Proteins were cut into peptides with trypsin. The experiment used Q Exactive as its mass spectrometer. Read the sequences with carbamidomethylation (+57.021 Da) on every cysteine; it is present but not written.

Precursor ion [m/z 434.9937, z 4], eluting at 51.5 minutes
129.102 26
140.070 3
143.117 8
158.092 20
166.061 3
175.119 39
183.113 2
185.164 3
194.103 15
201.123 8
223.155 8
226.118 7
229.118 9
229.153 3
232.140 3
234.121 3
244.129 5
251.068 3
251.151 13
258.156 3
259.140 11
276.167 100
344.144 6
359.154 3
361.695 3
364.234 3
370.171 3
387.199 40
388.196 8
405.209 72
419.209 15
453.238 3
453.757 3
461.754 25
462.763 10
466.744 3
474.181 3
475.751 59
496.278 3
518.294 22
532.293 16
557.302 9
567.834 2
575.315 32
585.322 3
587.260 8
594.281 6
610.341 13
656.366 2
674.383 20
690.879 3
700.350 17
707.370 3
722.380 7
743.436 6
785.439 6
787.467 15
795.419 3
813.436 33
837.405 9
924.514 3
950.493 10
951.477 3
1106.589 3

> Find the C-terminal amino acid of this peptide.
Arginine, i.e. R.

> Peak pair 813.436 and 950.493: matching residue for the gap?
That is a gap of 137.057, so it matches histidine (H) (residue mass 137.059).

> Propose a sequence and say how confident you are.
1) LDKDDLLHLVGLETR (0.99)

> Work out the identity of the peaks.
175.119 y1, 276.167 y2, 405.209 y3, 518.294 y4, 575.315 y5, 674.383 y6, 787.467 y7, 462.763 y8++, 690.879 y12++, 229.118 b2, 700.350 b6, 813.436 b7, 950.493 b8, 475.751 b8++, 532.293 b9++, 610.341 b11++, 158.092 y1-NH3, 258.156 y2-H2O, 259.140 y2-NH3, 387.199 y3-H2O, 194.103 y3-H2O++, 557.302 y5-H2O, 656.366 y6-H2O, 453.757 y8-H2O++, 795.419 b7-H2O, 466.744 b8-H2O++, 201.123 a2, 785.439 a7, 223.155 int. LH-CO, 244.129 int. DK, 251.151 int. LH, 344.144 int. DDL, 359.154 int. DKD, 364.234 int. LLH, 474.181 int. DKDD